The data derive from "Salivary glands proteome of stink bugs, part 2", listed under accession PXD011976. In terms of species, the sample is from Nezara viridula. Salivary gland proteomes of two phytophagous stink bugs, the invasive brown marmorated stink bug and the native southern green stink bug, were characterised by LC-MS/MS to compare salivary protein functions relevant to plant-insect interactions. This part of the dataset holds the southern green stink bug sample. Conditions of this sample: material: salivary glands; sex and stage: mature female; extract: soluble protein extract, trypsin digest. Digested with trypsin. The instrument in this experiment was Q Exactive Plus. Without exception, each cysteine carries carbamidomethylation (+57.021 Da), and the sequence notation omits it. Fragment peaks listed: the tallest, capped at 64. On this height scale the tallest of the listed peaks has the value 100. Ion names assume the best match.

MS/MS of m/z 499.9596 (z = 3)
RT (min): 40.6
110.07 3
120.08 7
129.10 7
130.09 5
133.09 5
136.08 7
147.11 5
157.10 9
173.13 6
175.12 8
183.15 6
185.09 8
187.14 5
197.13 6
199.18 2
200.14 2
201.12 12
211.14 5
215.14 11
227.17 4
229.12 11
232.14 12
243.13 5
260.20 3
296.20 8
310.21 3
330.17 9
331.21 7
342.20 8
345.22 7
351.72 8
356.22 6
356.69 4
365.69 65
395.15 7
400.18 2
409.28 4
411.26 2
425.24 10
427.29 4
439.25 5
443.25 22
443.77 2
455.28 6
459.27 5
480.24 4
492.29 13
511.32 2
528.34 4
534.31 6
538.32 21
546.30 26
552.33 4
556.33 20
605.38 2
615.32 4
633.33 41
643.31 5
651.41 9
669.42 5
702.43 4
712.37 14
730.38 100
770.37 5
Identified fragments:
ion	m/z
internal VG-CO	129.10
internal VG	157.10
internal TV-CO	173.13
y1	175.12
internal PS	185.09
a2	187.14
b2-H2O	197.13
internal IL-CO	199.18
internal TV	201.12
b2	215.14
internal IL	227.17
internal VE	229.12
y2	232.14
internal EI	243.13
b3-H2O	296.20
internal LVP	310.21
internal TVE	330.17
y3	331.21
internal VEI	342.20
internal EIL	356.22
y7-H2O^2	356.69
y7^2	365.69
internal PSSQ	400.18
b4-H2O	425.24
b4	443.25
internal VEIL	455.28
y4	459.27
a5	528.34
b5-H2O	538.32
y5	546.30
b5	556.33
y6-H2O	615.32
y6	633.33
b6-H2O	651.41
b6	669.42
y7-H2O	712.37
y7	730.38
Matches:
1. LTVEILVPSSQVGR (99%)
Modifications: none; Elemental formula: C66H116N18O21; Mass error: +0.5 ppm; Bonds covered: 11 of 13; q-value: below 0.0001; Organism: Nezara viridula; Observed mass: 1496.857 Da; Residues whose order the peaks leave open: L1-T2, V3-E4